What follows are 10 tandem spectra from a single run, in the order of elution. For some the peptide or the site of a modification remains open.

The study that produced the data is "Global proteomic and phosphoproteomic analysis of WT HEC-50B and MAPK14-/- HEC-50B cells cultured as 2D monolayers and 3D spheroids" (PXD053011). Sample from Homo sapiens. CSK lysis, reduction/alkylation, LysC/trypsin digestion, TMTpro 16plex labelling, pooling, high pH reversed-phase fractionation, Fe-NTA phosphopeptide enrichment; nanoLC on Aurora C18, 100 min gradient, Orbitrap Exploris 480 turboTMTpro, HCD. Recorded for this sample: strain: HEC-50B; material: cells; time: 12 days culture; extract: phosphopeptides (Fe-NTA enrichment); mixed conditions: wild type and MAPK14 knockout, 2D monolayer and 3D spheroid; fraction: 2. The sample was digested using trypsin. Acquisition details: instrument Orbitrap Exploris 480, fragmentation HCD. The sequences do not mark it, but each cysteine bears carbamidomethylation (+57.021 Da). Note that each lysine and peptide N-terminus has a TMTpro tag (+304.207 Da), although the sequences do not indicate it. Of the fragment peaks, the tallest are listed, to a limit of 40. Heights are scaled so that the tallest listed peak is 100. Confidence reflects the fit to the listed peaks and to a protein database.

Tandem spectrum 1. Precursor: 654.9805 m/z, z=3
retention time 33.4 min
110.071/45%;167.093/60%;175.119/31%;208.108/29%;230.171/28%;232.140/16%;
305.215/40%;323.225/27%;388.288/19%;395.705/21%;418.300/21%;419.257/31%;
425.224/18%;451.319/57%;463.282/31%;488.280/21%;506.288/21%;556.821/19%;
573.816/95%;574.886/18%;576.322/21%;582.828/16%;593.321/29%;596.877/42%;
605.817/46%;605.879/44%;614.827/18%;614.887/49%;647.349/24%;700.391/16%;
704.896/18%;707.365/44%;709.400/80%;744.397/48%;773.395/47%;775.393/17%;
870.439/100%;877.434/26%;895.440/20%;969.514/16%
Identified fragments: y1 = 175.119, y2 = 232.140, y6 = 647.349, y7 = 744.397, b1 = 419.257, b2 = 506.288, b3 = 593.321, b4 = 707.365, b6 = 895.440, y9-98 = 870.439, y10-98 = 969.514, b2-18 = 488.280, b6-18 = 877.434, intact tag = 305.215
Interpretation: NSSNTSVGS(ph)PSNTIGR with an M+1 precursor, 0.99
Mods: phosphorylation on S9 | Explained intensity: 34% | Cleavages seen: 9 of 15 | Species: Homo sapiens

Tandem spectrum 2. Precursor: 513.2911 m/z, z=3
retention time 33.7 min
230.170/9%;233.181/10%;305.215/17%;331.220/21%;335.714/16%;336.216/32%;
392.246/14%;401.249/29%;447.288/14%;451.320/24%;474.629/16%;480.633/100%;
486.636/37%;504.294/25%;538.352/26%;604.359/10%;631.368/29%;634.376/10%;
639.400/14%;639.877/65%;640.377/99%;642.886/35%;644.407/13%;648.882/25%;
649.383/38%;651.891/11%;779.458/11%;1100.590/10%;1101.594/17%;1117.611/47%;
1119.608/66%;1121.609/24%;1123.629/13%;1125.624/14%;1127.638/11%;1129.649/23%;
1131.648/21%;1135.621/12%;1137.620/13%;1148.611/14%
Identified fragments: y1 = 451.320, y2 = 538.352, y3 = 639.400, b1 = 392.246, b3^2 = 331.220, y5-98 = 779.458, b3-17 = 644.407, b5-98^2 = 401.249, precursor-98^3 = 480.633, intact tag = 305.215
Interpretation: SLRAS(ph)TSK, 0.98
Mods: phosphorylation on S5 | Explained intensity: 26% | Cleavages seen: 5 of 7 | Species: Homo sapiens

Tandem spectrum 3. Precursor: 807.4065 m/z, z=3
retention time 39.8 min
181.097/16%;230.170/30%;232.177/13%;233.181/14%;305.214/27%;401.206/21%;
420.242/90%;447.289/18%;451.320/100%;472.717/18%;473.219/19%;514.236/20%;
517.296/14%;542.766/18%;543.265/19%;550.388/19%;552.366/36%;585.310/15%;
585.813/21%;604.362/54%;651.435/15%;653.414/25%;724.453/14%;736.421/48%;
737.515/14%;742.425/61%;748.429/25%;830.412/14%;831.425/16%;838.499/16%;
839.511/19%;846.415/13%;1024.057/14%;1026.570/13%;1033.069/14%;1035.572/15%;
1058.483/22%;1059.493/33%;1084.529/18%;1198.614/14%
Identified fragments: y1 = 451.320, y2 = 552.366, y3 = 653.414, y4 = 724.453, y5 = 838.499, b1 = 420.242, b2 = 517.296, b5 = 830.412, b8-98 = 1084.529, intact tag = 305.214
Interpretation: DPPSEANS(ph)IQSANATTK with an M+1 precursor, 0.60; or DPPS(ph)EANSIQSANATTK with an M+1 precursor, 0.30
Species: Homo sapiens

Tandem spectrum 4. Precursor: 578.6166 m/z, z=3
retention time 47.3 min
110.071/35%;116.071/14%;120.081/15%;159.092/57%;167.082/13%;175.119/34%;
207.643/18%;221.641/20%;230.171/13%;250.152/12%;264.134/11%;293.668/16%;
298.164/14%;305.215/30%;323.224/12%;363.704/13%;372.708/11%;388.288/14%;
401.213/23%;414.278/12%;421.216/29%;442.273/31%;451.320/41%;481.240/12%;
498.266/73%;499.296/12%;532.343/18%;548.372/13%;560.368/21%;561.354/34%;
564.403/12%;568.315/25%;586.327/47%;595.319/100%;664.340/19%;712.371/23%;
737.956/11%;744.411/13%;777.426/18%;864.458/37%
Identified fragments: y1 = 175.119, y3 = 401.213, y4 = 498.266, y5 = 595.319, y5^2 = 298.164, b1 = 442.273, b1^2 = 221.641, b2 = 499.296, b2^2 = 250.152, b3 = 586.327, b3^2 = 293.668, y4-17 = 481.240, y6-98 = 664.340, y7-98 = 777.426, y8-98 = 864.458, b3-18 = 568.315, b5-18^2 = 421.216, a1 = 414.278, imm(H) = 110.071, imm(W) = 159.092, intact tag = 305.215
Interpretation: HGSWSLS(ph)PPPER, 0.98
Mods: phosphorylation on S7 | Explained intensity: 67% | Cleavages seen: 7 of 11 | Species: Homo sapiens

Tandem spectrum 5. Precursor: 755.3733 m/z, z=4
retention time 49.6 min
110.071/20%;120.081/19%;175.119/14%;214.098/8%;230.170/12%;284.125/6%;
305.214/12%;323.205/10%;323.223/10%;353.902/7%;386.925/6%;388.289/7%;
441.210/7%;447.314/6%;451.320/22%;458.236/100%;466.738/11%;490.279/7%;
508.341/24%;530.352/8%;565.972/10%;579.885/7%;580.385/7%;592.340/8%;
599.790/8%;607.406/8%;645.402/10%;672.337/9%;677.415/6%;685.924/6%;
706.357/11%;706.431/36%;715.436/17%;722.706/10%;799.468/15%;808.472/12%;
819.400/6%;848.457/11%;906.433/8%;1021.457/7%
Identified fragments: y1 = 451.320, y2 = 508.341, y3 = 645.402, y3^2 = 323.205, y9^2 = 592.340, y13^2 = 819.400, b6-98^2 = 466.738, imm(H) = 110.071, intact tag = 305.214
Interpretation: QGGRCS(ph)PVPGLSSS(ph)PSGSPLHGK with an M+1 precursor, 0.50; or QGGRCS(ph)PVPGLS(ph)SSPSGSPLHGK with an M+1 precursor, 0.15; or QGGRCS(ph)PVPGLSS(ph)SPSGSPLHGK with an M+1 precursor, 0.10; or another sequence or form, 0.25

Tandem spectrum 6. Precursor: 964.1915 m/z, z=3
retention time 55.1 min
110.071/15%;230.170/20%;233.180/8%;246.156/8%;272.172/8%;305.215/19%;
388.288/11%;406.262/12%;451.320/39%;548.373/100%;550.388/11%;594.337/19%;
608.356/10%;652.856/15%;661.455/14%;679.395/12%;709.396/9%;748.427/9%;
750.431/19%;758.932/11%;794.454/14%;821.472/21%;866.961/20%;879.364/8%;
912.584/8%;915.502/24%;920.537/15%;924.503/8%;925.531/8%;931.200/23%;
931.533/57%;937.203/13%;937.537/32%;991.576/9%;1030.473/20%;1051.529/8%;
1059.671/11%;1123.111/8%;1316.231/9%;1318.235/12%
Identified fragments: y1 = 451.320, y2 = 548.373, y3 = 661.455, y7 = 1059.671, b1 = 406.262, b3 = 608.356, b4 = 679.395, b5 = 750.431, b6 = 821.472, b7 = 920.537, b8 = 991.576, b16-98^2 = 866.961, precursor-98^3 = 931.200, intact tag = 305.215, precursor-98^3 M+1 = 931.533
Interpretation: TTTAAAVASTGPSSRS(ph)PSTLLPK with an M+1 precursor, 0.75; or TTTAAAVAS(ph)TGPSSRSPSTLLPK with an M+1 precursor, 0.05; or TTTAAAVASTGPSS(ph)RSPSTLLPK with an M+1 precursor, 0.05; or TTTAAAVASTGPS(ph)SRSPSTLLPK with an M+1 precursor, 0.05
Species: Homo sapiens

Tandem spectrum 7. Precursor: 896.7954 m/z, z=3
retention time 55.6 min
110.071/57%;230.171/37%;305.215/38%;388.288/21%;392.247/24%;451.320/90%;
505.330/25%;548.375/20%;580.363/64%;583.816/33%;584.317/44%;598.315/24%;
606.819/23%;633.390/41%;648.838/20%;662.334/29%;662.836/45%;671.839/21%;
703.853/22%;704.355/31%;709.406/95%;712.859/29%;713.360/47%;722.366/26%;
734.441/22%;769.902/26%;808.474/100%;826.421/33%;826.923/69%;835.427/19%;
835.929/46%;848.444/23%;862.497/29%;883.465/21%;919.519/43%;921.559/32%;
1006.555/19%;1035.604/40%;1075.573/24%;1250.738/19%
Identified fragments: y1 = 451.320, y2 = 580.363, y3 = 709.406, y4 = 808.474, y5 = 921.559, y6 = 1035.604, b1 = 392.247, b2 = 505.330, b3 = 633.390, b4 = 734.441, b5 = 862.497, b6 = 919.519, b7 = 1006.555, b8-98 = 1075.573, b9-98^2 = 606.819, b13-98^2 = 835.427, imm(H) = 110.071, intact tag = 305.215
Interpretation: SLQTQGSS(ph)HETLNIVEEK, 0.90; or SLQTQGS(ph)SHETLNIVEEK, 0.05
Mods: phosphorylation on S8 | Explained intensity: 53% | Cleavages seen: 13 of 17 | Species: Homo sapiens

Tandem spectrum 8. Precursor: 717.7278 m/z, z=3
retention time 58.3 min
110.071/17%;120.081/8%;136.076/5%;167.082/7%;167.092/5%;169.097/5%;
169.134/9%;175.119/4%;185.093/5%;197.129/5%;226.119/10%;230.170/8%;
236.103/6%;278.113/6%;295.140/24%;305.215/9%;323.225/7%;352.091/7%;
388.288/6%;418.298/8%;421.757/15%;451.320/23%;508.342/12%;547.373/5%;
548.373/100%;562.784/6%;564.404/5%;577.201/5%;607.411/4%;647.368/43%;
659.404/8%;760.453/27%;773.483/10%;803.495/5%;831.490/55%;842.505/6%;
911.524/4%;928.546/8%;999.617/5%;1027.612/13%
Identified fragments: y1 = 451.320, y2 = 548.373, y4 = 773.483, y7^2 = 562.784, b1 = 418.298, b4 = 647.368, b5 = 760.453, b6 = 831.490, b7 = 928.546, b8 = 1027.612, y3-17 = 659.404, y5-98 = 842.505, y5-98^2 = 421.757, a6 = 803.495, a8 = 999.617, internal PS-18 = 167.082, internal AP = 169.097, internal PV-28 = 169.134, internal PS = 185.093, internal PV = 197.129, internal PQ = 226.119, internal PSS(ph) = 352.091, internal PSS(ph)PQ = 577.201, intact tag = 305.215
Interpretation: LGGDLAPVPSS(ph)PQPK, 0.95
Mods: phosphorylation on S11 | Explained intensity: 76% | Cleavages seen: 9 of 14 | Species: Homo sapiens

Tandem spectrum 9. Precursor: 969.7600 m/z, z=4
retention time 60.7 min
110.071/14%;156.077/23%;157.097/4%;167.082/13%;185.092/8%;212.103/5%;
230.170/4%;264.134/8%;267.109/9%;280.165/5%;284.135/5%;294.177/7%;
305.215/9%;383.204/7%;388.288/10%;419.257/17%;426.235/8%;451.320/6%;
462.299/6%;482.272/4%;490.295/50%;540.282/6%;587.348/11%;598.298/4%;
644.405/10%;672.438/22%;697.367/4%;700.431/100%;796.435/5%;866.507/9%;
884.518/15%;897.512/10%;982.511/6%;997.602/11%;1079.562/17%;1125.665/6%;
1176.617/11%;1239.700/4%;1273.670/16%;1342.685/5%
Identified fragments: y1 = 156.077, y2 = 284.135, y3 = 383.204, y4 = 482.272, y8 = 982.511, y9 = 1079.562, y9^2 = 540.282, y10 = 1176.617, y11 = 1273.670, b1 = 419.257, b2 = 490.295, b3 = 587.348, b4 = 700.431, b6 = 884.518, b7 = 997.602, b8 = 1125.665, b9 = 1239.700, y2-17 = 267.109, y12-98 = 1342.685, b6-18 = 866.507, a2 = 462.299, a4 = 672.438, internal PS-28 = 157.097, internal PS-18 = 167.082, internal PS = 185.092, internal PN = 212.103, internal PSLQ = 426.235, internal PPQQF = 598.298, internal PNK = 644.405, internal PPQQFV = 697.367, imm(H) = 110.071, intact tag = 305.215
Interpretation: NAPLPSLQNGPNTPNKPSS(ph)PPPPQQFVVQH, 0.80; or NAPLPSLQNGPNT(ph)PNKPSSPPPPQQFVVQH, 0.10; or NAPLPSLQNGPNTPNKPS(ph)SPPPPQQFVVQH, 0.10
Species: Homo sapiens

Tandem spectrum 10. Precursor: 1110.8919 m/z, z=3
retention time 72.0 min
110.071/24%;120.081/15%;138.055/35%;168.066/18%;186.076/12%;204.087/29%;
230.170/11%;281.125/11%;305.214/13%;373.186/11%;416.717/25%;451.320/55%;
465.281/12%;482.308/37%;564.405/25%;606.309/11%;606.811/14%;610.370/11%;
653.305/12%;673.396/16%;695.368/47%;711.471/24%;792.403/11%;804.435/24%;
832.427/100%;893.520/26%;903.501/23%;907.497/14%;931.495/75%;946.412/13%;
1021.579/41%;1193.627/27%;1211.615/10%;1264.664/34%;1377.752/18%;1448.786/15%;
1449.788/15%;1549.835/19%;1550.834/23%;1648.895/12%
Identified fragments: y4 = 482.308, y5 = 610.370, y8 = 893.520, y9 = 1021.579, y11 = 1193.627, y12 = 1264.664, y13 = 1377.752, y14 = 1448.786, y15 = 1549.835, y16 = 1648.895, b4 = 695.368, b5 = 832.427, b5^2 = 416.717, b6 = 931.495, y4-17 = 465.281, b9-98 = 1211.615, b9-98^2 = 606.309, b12-98^2 = 792.403, a5 = 804.435, a6 = 903.501, internal PFQ = 373.186, imm(H) = 110.071, imm(F) = 120.081, intact tag = 305.214, b9-98^2 M+1 = 606.811, y14 M+1 = 1449.788, y15 M+1 = 1550.834
Interpretation: FGGEHVPNS(ph)PFQVTALAGDQPSVQPPLR with an M+1 precursor, 0.99
Mods: phosphorylation on S9 | Explained intensity: 71% | Cleavages seen: 13 of 27 | Species: Homo sapiens